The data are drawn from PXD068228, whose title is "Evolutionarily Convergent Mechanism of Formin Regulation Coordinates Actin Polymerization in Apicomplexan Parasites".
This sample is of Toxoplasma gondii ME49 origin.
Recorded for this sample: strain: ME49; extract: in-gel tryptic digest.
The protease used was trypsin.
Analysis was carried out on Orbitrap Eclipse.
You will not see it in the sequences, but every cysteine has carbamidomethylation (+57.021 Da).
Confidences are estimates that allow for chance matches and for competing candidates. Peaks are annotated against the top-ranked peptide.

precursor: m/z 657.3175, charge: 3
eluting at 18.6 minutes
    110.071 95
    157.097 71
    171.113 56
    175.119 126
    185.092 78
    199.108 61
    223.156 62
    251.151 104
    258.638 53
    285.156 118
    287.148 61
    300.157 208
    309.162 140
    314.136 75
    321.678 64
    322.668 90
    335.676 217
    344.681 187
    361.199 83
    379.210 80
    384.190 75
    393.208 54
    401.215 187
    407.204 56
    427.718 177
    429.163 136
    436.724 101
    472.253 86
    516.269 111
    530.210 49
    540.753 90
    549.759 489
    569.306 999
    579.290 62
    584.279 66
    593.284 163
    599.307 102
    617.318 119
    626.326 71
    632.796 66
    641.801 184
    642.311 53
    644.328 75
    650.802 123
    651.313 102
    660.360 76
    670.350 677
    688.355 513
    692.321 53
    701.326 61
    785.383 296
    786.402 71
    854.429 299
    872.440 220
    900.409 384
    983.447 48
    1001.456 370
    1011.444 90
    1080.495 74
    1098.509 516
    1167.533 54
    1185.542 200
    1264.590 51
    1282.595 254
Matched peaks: 175.119 [y1 +R], 401.215 [y3 +PE], 472.253 [y4 +A], 569.306 [y5 +P], 285.156 [y5++], 670.350 [y6 +T], 785.383 [y7 +D], 900.409 [y8 +D], 1001.456 [y9 +T], 1098.509 [y10 +P], 549.759 [y10++], 1282.595 [y12 +PS], 641.801 [y12++], 251.151 [b2 +HL], 379.210 [b3 +Q], 516.269 [b4 +H], 258.638 [b4++], 617.318 [b5 +T], 309.162 [b5++], 688.355 [b6 +A], 344.681 [b6++], 393.208 [b7++ +P], 872.440 [b8 +S], 436.724 [b8++], 593.284 [b11++ +PTD], 650.802 [b12++ +D], 701.326 [b13++ +T], 384.190 [y3-NH3], 983.447 [y9-H2O], 1080.495 [y10-H2O], 540.753 [y10-H2O++], 1264.590 [y12-H2O], 632.796 [y12-H2O++], 361.199 [b3-H2O], 599.307 [b5-H2O], 300.157 [b5-H2O++], 854.429 [b8-H2O], 427.718 [b8-H2O++], 584.279 [b11-H2O++], 692.321 [b13-H2O++], 223.156 [a2], 660.360 [a6], 651.313 [p-H2O+++], 157.097 [int(PS-CO)], 171.113 [int(PT-CO)], 185.092 [int(PS)], 199.108 [int(PT)], 314.136 [int(PTD)], 407.204 [int(HTAP)], 429.163 [int(PTDD)], 530.210 [int(PTDDT)], 110.071 [Imm-H]
Best hit: HLQHTAPSPTDDTPAPER
Match confidence: firm
Mods: none | Chemical formula: C83H128N26O30 | Theoretical neutral mass: 1968.9290 Da | Share of listed intensity explained: 89% | Backbone bonds with an ion: 15 of 17 | From protein: Transmembrane protein (TGME49_241240, S8GFM4) | Location: 266-283 | Protein's organism: Toxoplasma gondii | Neutral mass: 1968.931 Da | Order taken from the database: H1-L2, P16-E17